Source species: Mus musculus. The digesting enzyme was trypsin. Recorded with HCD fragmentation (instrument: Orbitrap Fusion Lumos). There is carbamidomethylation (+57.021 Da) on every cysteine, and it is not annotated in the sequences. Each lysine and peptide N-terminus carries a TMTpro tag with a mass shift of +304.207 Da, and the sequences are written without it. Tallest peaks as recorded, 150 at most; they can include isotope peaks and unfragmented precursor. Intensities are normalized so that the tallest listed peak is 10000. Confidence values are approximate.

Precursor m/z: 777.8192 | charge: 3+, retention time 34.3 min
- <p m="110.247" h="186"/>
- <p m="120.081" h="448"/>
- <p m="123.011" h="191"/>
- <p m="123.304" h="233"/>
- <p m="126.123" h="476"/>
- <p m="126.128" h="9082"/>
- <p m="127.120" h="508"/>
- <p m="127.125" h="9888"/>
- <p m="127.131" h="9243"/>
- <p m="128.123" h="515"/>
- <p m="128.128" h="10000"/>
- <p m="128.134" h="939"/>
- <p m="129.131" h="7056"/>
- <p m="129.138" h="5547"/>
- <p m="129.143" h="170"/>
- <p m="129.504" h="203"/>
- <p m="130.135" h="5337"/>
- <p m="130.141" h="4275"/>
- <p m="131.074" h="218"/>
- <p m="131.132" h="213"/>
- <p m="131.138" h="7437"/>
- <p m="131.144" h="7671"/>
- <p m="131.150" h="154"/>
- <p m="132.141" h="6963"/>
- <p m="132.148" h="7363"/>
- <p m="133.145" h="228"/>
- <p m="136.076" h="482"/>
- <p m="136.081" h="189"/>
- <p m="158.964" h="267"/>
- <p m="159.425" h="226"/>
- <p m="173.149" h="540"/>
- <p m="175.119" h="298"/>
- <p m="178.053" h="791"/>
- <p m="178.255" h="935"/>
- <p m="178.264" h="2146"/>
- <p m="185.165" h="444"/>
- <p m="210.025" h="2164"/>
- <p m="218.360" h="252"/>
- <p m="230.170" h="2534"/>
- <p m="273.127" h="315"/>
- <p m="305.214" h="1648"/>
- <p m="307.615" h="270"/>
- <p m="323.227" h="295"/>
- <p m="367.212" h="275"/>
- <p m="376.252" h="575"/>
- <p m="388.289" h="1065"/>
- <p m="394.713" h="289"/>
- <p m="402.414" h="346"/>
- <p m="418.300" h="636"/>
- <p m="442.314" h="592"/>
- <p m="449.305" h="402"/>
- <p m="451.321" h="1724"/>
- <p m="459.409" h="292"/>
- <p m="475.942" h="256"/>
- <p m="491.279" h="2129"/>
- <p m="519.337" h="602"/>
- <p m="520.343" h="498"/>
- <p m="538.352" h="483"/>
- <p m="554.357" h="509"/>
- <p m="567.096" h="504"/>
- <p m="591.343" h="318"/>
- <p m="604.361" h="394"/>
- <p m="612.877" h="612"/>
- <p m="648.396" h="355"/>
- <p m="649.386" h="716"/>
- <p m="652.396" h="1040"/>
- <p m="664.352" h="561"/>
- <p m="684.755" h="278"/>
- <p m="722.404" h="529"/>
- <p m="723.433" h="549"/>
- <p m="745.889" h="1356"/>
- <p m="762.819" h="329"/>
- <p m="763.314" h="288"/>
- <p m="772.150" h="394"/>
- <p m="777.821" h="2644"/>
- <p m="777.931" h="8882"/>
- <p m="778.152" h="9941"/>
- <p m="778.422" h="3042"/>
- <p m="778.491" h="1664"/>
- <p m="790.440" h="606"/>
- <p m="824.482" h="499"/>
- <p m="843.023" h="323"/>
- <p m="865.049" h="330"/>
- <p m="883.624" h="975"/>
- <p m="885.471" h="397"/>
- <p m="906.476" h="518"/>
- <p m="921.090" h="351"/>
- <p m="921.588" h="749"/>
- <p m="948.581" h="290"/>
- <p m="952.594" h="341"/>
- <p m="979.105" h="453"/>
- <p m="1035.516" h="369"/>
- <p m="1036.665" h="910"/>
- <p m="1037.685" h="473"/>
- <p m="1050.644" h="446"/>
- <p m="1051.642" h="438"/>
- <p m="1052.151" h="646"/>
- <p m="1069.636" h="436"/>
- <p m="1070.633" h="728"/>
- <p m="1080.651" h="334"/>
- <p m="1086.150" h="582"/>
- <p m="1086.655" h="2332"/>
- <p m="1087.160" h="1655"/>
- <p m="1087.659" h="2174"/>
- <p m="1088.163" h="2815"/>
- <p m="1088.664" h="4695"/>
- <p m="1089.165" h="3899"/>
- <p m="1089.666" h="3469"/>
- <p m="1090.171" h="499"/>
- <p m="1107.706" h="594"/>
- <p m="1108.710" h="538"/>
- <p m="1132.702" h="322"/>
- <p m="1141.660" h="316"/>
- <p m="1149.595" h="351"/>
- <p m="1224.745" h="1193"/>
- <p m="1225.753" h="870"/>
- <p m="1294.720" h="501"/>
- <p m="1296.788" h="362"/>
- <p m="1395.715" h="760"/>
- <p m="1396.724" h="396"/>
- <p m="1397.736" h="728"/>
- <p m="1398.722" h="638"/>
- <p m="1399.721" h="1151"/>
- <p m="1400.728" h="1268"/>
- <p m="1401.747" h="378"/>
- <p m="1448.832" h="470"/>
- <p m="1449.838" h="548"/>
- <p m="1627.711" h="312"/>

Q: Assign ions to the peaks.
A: 126.123 = tag reporter; 126.128 = tag reporter; 127.120 = tag reporter; 127.125 = tag reporter; 127.131 = tag reporter; 128.123 = tag reporter; 128.128 = tag reporter; 128.134 = tag reporter; 129.131 = tag reporter; 129.138 = tag reporter; 129.143 = tag reporter; 130.135 = tag reporter; 130.141 = tag reporter; 131.132 = tag reporter; 131.138 = tag reporter; 131.144 = tag reporter; 131.150 = tag reporter; 132.141 = tag reporter; 132.148 = tag reporter; 133.145 = tag reporter; 305.214 = cleaved tag; 376.252 = b(1); 442.314 = y(2)²⁺; 451.321 = y(1); 491.279 = b(2); 554.357 = b(5)²⁺; 604.361 = b(3); 612.877 = y(5)²⁺; 648.396 = y(6)²⁺; 772.150 = precursor-NH3³⁺; 777.821 = precursor³⁺; 883.624 = y(2); 921.090 = y(8)²⁺; 921.588 = y(8)²⁺ 13C; 1036.665 = b(4); 1107.706 = b(5); 1108.710 = b(5) 13C; 1224.745 = y(5); 1225.753 = y(5) 13C; 1448.832 = b(8); 1449.838 = b(8) 13C

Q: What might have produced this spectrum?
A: ADIKAPEDKK (confidence 0.99)

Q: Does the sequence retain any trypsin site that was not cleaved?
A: After K4 and K9; 2 in total.

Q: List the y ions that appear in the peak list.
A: y1, y2, y5, y6 and y8.